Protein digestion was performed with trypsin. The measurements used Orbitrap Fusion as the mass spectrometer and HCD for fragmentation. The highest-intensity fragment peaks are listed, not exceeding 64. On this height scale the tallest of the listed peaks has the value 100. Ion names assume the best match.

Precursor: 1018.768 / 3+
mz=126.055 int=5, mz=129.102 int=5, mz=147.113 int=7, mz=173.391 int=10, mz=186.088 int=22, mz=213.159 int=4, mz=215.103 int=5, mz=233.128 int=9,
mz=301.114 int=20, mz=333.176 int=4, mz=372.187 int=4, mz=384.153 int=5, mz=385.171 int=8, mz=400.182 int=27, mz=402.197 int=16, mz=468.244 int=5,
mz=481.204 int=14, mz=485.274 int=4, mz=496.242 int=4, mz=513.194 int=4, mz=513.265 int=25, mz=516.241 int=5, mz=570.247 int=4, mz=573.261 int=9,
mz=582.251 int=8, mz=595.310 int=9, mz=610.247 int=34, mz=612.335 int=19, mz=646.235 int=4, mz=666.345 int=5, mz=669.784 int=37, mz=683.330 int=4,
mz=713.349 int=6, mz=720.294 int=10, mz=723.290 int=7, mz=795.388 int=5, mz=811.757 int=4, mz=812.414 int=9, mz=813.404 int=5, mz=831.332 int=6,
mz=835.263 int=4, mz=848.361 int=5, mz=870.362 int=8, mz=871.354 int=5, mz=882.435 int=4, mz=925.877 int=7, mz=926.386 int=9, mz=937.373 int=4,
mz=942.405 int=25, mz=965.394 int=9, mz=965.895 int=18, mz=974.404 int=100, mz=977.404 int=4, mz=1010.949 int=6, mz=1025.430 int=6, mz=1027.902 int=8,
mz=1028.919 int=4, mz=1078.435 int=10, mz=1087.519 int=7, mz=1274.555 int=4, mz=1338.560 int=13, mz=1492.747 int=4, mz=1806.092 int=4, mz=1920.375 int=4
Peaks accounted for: y1-H2O (129.102), y1 (147.113), b2 (186.088), b3 (301.114), y3 (333.176), a4 (372.187), PGND internal (384.153), b4 (400.182), PPGND internal (481.204), a5 (485.274), b5-NH3 (496.242), PGNDE internal (513.194), b5 (513.265), b6-NH3 (595.310), PPGNDE internal (610.247), b6 (612.335), b7-NH3 (666.345), y12++ (723.290), b8-NH3 (795.388), b8 (812.414), y18++ (1027.902), y19++ (1078.435)
Shortlist:
* NADVLVAESTPPGNDEPYTEQM(diox)GNC(cam)GEK [0.35]
* none of these [0.65]